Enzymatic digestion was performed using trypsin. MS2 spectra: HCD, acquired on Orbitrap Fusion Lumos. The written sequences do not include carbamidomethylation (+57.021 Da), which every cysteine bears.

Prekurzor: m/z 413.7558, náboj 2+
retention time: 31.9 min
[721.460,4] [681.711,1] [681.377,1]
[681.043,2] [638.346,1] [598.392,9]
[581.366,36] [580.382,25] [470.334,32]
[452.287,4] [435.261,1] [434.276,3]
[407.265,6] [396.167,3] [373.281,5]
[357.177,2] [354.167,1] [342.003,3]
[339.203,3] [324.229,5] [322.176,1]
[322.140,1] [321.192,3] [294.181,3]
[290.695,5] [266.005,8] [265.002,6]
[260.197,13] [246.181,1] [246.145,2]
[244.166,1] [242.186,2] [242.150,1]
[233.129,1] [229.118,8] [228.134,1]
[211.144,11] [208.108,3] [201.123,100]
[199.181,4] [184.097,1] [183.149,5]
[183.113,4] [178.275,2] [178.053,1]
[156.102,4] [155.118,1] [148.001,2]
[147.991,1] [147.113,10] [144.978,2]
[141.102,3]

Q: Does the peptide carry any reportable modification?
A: None to report.

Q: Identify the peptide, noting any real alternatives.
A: DIQPLIK (prob. 0.95)

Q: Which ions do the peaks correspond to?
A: 147.113 y1 | 183.149 int(PL-CO) | 201.123 a2 | 211.144 int(PL) | 229.118 b2 | 242.150 int(IQ) | 242.186 y2-H2O | 260.197 y2 | 324.229 int(PLI) | 339.203 int(IQP) | 357.177 b3 | 373.281 y3 | 452.287 int(IQPL) | 470.334 y4 | 581.366 y5-NH3 | 598.392 y5

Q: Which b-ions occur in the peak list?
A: b2 and b3.

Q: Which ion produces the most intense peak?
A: The peak at m/z 201.123 belongs to a2, i.e. the first 2 residues (DI), charge 1+, minus CO.

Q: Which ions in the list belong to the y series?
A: y1, y2, y3, y4 and y5.

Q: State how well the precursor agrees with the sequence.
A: By calculation the m/z is 413.7553, which means an error of +1.3 ppm.